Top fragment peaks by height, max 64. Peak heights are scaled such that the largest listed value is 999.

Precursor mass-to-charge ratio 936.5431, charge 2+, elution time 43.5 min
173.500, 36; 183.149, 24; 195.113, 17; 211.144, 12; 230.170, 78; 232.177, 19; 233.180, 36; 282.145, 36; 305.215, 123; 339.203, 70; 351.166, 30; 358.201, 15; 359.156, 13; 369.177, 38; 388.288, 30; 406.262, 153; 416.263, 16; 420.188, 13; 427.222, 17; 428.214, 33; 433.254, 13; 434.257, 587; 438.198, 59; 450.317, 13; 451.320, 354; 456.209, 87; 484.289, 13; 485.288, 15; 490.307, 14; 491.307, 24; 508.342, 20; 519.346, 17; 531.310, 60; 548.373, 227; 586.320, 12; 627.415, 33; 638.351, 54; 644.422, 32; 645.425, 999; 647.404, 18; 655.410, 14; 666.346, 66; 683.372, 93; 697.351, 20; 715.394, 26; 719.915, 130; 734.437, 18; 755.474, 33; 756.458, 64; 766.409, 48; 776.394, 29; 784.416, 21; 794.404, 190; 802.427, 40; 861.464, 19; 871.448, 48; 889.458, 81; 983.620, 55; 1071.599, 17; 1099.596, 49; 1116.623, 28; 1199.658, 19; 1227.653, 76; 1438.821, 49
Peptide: [+304.2071]-EPPSSSPLQPPK[+304.2071] [0.99]
PTMs: a TMTpro tag on the N-terminus and a TMTpro tag on K12
Calculated monoisotopic mass: 1871.0650 Da
Protein's organism: Rattus norvegicus
Measured neutral mass: 1871.072 Da
Residues the ladder does not order: P3-S4, P7-L8
Interpreted peaks:
  645.425 y3
  434.257 b1
  451.320 y1
  548.373 y2
  406.262 a1
  719.915 y11(2+)
  305.215 tag ion
  456.209 int. PPSSS
  889.458 b6
  1227.653 b9
  339.203 int. PLQ
  756.458 y4-NH3
  531.310 b2
  983.620 y6
  1438.821 y11
  1099.596 b8
  871.448 b6-H2O
  802.427 b5
  369.177 int. PPSS
  282.145 int. PPS
  755.474 y4-H2O
  627.415 y3-H2O
  715.394 b4
  183.149 int. PL-CO
  784.416 b5-H2O
  1199.658 a9
  861.464 a6
  195.113 int. PP
  1071.599 a8
  359.156 int. PSSS
  211.144 int. PL

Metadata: The origin of the sample is Rattus norvegicus. Proteins were digested with trypsin. Measured on Orbitrap Fusion (HCD).